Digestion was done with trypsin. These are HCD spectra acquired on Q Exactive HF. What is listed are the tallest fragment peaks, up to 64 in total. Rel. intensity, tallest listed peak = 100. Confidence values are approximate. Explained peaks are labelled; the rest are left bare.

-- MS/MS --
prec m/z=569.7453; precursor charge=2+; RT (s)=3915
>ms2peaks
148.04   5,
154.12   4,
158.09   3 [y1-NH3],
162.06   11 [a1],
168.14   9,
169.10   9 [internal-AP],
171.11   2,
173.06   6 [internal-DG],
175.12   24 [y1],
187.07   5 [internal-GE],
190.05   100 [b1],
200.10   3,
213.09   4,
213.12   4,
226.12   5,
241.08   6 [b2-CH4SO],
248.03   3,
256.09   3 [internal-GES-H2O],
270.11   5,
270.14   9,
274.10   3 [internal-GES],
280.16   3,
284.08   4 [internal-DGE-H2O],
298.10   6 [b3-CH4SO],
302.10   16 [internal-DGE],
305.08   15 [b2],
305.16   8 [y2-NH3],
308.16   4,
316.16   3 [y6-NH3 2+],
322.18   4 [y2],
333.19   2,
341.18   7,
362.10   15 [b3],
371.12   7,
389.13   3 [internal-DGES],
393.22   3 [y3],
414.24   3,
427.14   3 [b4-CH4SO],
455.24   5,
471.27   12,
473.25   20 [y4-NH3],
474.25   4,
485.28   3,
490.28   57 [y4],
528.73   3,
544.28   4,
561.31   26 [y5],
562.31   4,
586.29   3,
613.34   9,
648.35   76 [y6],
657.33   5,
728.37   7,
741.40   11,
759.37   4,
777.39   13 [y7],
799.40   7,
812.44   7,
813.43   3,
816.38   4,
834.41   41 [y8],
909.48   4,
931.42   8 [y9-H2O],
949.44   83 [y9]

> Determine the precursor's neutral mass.
Neutral mass: 1137.476 Da; formula: (m/z − 1.00728) × 2.

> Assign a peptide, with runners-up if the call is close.
* (ac)-M(ox)DGESAPAFR (99%)

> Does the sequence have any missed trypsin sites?
Zero.

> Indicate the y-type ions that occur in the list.
y1, y2, y3, y4, y5, y6, y7, y8 and y9.

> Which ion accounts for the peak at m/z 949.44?
Identity of m/z 949.44: y9 - the last 9 residues (DGESAPAFR), charge 1+.

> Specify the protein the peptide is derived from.
protein-histidine N-methyltransferase (CHLRE_08g378250v5, A0A2K3DHU7), residues 1 to 10.